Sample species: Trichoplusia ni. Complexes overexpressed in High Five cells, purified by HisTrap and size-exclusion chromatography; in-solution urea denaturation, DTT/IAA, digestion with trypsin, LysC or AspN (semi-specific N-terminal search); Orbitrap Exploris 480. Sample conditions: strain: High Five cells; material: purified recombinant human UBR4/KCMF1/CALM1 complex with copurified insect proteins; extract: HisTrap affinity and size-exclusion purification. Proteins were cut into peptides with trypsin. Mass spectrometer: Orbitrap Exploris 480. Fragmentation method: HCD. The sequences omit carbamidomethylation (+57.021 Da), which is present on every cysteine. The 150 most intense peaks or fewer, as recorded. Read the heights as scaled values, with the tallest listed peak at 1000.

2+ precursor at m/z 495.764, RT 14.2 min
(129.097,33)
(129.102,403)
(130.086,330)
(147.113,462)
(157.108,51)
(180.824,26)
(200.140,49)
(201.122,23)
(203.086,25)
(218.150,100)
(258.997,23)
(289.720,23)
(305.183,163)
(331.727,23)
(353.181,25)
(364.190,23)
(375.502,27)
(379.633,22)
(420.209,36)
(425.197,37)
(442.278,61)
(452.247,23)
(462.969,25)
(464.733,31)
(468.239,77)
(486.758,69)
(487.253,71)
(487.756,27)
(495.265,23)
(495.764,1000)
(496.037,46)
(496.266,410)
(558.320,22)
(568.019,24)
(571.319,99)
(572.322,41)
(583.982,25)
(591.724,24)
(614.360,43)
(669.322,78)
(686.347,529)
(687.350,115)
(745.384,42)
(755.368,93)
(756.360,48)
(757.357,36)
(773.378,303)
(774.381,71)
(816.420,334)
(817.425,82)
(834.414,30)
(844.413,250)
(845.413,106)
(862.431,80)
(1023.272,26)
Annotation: [(147.113, "y(1)"), (218.150, "y(2)"), (305.183, "y(3)"), (420.209, "y(4)"), (834.414, "y(8)"), (442.278, "b(4)"), (571.319, "b(5)"), (686.347, "b(6)"), (773.378, "b(7)"), (844.413, "b(8)"), (129.102, "y(1)-H2O"), (130.086, "y(1)-NH3"), (200.140, "y(2)-H2O"), (201.122, "y(2)-NH3"), (669.322, "b(6)-NH3"), (755.368, "b(7)-H2O"), (745.384, "a(7)"), (816.420, "a(8)"), (486.758, "parent-H2O++"), (487.253, "parent-NH3++"), (495.764, "parent++"), (487.756, "parent-NH3++ M+1"), (496.266, "parent++ M+1"), (572.322, "b(5) M+1"), (687.350, "b(6) M+1"), (774.381, "b(7) M+1"), (817.425, "a(8) M+1"), (845.413, "b(8) M+1")]
Candidates:
- RLTAEDSAK (prob. 0.99)
Molecular formula: C40H71N13O16 | Bonds covered: 6 of 8 | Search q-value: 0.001 | Source protein: non-specific serine/threonine protein kinase (LOC113492874, A0A7E5VDN2) | Location: 432-440 | Organism: Trichoplusia ni | Neutral mass: 989.513 Da | Order taken from the database: L2-A4